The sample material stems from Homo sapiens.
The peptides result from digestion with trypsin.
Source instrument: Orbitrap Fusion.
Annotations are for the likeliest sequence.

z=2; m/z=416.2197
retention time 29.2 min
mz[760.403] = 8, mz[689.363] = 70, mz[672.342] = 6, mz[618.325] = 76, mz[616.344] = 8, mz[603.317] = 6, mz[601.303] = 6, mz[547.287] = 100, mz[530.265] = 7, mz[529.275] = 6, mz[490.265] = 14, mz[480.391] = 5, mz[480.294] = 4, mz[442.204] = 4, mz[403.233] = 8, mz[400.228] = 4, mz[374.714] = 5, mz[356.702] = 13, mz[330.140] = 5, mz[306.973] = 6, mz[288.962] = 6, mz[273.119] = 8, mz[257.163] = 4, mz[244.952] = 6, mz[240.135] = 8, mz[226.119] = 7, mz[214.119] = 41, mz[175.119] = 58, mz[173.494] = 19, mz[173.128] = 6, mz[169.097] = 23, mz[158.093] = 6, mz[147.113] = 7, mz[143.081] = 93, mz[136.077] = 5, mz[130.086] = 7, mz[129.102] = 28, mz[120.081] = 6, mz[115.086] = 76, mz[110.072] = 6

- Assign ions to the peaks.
  547.287 (y5); 143.081 (b2); 115.086 (a2); 618.325 (y6); 689.363 (y7); 175.119 (y1); 214.119 (b3); 490.265 (y4); 403.233 (y3); 273.119 (y2-NH3); 760.403 (y8); 530.265 (y5-NH3); 158.093 (y1-NH3); 672.342 (y7-NH3); 601.303 (y6-NH3); 529.275 (y5-H2O)

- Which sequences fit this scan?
  AAAAGSLDR
Probability correct: 99%

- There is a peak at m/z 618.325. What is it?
  The identity of the m/z 618.325 peak is y6: the last 6 residues (AGSLDR), charge 1+.